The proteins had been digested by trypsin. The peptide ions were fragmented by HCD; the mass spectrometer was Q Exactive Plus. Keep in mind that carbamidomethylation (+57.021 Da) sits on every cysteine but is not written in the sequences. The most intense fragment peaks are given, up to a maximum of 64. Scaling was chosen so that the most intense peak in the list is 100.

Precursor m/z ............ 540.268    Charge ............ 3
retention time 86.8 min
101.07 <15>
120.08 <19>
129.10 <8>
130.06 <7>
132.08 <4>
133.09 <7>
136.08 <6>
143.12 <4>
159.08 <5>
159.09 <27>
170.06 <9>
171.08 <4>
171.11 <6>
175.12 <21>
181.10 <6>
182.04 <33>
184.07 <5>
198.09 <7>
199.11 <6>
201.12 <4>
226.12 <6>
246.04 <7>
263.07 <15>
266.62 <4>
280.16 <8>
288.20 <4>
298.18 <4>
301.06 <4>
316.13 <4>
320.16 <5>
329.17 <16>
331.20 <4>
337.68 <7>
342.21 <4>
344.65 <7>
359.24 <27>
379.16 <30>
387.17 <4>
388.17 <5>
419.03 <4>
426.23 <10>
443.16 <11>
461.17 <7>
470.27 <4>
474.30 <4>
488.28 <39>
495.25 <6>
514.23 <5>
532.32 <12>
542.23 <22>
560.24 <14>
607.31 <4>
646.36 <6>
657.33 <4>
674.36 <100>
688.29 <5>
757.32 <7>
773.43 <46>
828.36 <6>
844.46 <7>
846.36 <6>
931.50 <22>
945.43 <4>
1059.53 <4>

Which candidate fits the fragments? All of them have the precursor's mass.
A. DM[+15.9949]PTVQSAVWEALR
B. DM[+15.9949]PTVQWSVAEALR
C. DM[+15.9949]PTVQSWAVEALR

A - DM[+15.9949]PTVQSAVWEALR.

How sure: 99%
Explained peaks: 674.36 (y5), 773.43 (y6), 488.28 (y4), 159.09 (Imm-W), 359.24 (y3), 542.23 (b5-H2O), 931.50 (y8), 175.12 (y1), 329.17 (y5-NH3++), 263.07 (b2), 101.07 (Imm-Q), 560.24 (b5), 443.16 (b4-H2O), 426.23 (internal PTVQ), 280.16 (internal PTV-H2O), 757.32 (b7-H2O), 461.17 (b4), 844.46 (y7), 337.68 (y5++), 171.11 (internal AV), 828.36 (b8-H2O), 199.11 (internal PT), 846.36 (b8), 181.10 (internal PT-H2O), 159.08 (internal SA), 688.29 (b6), 298.18 (internal PTV), 657.33 (y5-NH3), 143.12 (internal AV-CO), 288.20 (y2), 470.27 (y4-H2O), 342.21 (y3-NH3), 201.12 (internal TV), 945.43 (b9), 316.13 (internal WE), 387.17 (internal WEA)